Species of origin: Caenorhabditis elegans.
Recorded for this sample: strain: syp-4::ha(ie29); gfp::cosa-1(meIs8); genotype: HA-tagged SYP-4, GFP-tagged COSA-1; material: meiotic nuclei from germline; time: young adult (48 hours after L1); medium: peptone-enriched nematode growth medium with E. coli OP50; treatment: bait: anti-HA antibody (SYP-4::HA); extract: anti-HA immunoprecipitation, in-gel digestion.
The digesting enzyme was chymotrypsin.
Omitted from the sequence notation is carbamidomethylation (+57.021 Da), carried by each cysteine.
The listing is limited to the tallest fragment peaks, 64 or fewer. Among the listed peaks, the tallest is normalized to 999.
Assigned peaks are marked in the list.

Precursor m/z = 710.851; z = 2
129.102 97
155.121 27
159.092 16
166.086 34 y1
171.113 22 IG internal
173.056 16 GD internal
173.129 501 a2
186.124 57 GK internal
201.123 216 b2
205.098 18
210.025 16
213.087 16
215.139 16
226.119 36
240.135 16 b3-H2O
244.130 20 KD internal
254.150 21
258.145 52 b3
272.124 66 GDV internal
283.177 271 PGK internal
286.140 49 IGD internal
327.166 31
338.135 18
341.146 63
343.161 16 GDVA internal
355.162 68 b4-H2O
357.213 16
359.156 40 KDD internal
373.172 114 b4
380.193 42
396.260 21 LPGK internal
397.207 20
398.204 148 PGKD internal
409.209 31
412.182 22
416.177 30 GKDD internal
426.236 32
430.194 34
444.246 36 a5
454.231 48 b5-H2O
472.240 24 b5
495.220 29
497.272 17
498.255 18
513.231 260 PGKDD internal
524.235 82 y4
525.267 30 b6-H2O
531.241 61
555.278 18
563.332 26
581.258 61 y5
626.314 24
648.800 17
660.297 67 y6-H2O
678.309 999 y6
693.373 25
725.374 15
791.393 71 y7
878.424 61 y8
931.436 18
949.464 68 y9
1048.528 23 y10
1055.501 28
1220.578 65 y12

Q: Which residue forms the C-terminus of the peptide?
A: The residue is phenylalanine (F).

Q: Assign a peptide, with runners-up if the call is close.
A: SIGDVASLPGKDDF, 0.99